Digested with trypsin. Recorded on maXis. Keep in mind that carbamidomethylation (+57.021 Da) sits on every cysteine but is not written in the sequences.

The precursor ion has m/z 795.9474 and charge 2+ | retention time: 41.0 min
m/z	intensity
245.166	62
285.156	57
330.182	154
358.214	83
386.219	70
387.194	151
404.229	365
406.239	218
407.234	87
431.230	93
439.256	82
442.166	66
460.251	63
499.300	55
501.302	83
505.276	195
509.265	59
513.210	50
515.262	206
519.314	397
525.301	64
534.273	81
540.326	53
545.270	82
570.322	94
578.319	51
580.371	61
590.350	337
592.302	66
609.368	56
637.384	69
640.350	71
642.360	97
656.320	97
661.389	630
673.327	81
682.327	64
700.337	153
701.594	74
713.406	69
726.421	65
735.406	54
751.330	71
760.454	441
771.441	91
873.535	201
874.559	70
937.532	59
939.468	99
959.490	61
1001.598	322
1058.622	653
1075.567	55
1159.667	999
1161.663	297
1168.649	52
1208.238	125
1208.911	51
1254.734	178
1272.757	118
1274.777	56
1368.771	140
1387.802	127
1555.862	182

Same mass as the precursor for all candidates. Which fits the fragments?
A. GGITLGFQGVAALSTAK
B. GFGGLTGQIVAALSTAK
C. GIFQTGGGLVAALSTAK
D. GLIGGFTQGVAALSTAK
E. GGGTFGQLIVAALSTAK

GFGGLTGQIVAALSTAK, option B. Looking at matched b and y ions, we get 4 for A, 10 for B, 5 for C, 4 for D and 5 for E.

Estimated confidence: near certain
What each peak is: 1159.667 (y12) | 1058.622 (y11) | 661.389 (y7) | 760.454 (y8) | 519.314 (y5) | 590.350 (y6) | 1001.598 (y10) | 515.262 (b6-18) | 873.535 (y9) | 1254.734 (y13-18) | 700.337 (b8-18) | 1368.771 (y15-18) | 1272.757 (y13) | 501.302 (y10(2+)) | 1168.649 (b13-17)